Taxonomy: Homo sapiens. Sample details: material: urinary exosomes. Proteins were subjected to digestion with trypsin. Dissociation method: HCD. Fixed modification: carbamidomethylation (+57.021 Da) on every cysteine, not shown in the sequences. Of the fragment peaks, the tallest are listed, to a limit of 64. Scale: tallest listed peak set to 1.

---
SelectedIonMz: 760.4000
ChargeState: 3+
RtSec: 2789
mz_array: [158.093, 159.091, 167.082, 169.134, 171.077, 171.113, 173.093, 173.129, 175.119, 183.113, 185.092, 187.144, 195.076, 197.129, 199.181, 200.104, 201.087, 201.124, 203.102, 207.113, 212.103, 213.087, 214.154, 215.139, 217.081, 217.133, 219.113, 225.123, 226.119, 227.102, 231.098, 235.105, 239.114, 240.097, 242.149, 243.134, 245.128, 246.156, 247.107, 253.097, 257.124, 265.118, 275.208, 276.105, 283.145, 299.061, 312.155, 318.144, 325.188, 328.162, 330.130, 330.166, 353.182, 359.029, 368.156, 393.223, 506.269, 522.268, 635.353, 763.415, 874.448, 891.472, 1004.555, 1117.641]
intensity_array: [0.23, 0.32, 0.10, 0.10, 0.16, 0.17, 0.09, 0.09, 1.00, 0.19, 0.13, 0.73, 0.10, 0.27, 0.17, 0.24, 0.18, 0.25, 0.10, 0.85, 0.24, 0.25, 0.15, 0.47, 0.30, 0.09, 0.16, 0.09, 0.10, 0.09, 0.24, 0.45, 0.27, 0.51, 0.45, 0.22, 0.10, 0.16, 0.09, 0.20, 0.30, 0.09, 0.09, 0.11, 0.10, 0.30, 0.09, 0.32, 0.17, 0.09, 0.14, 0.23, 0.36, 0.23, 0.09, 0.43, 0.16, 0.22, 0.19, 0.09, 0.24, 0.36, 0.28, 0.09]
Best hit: AYTEVAAAQQQLLQQLEFAR with an M+1 precursor
Confidence: probable, 90%
Also possible: none in contention
Molecular formula: C101H160N28O32 | Calculated monoisotopic mass: 2277.1753 Da | Share of listed intensity explained: 39% | Cleavages seen: 10 of 19 | Protein match: Envoplakin (EVPL, Q92817) | Residues: 863-882 | Species: Homo sapiens | Observed mass: 2278.178 Da (M+1 peak) | Residues whose order the peaks leave open: A1-Y2, T3-Q11
Explained peaks:
- 158.093: y1-NH3
- 175.119: y1
- 207.113: a2
- 235.105: b2
- 242.149: internal VAA
- 246.156: y2
- 312.155: internal TEV-H2O
- 318.144: b3-H2O
- 328.162: internal AQQ
- 330.166: internal TEV
- 393.223: y3
- 522.268: y4
- 635.353: y5
- 763.415: y6
- 874.448: y7-NH3
- 891.472: y7
- 1004.555: y8
- 1117.641: y9